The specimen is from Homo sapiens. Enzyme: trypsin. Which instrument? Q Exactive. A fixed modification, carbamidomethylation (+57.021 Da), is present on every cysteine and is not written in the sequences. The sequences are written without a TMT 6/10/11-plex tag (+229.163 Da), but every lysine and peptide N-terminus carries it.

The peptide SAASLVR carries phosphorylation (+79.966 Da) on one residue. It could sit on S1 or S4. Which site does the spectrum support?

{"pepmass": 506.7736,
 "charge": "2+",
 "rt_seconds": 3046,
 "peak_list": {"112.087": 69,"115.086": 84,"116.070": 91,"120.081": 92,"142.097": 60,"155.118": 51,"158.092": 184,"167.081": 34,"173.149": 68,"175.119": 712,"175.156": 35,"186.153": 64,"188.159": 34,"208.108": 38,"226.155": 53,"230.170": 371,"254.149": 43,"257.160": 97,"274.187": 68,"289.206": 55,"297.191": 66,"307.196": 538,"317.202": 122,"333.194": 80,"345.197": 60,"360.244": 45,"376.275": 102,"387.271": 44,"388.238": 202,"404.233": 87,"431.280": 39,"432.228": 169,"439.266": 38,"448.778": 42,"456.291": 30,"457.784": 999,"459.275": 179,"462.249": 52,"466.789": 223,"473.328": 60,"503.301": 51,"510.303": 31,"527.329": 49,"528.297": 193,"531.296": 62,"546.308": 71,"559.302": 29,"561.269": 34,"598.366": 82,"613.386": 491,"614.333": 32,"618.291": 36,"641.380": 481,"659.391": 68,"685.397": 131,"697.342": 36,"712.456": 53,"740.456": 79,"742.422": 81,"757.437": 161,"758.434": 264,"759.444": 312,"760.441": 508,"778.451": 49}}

Modified at S4: SAAS[Phospho]LVR. The observation of b1 at 317.202, b2 at 388.238 and b3 at 459.275 is consistent with S4 and inconsistent with S1.

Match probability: 99%
Peaks accounted for: {"Imm-R-NH3": 112.087, "y1-NH3": 158.092, "y1": 175.119, "tag ion": 230.170, "y2-NH3": 257.160, "y2": 274.187, "a1": 289.206, "b1": 317.202, "a2": 360.244, "y3": 387.271, "b2": 388.238, "a3": 431.280, "y4-H3PO4": 456.291, "parent-H3PO4^2+": 457.784, "b3": 459.275, "y5-H3PO4": 527.329, "b4-H3PO4": 528.297, "y6-H3PO4": 598.366, "b5-H3PO4": 641.380, "b6-H3PO4": 740.456}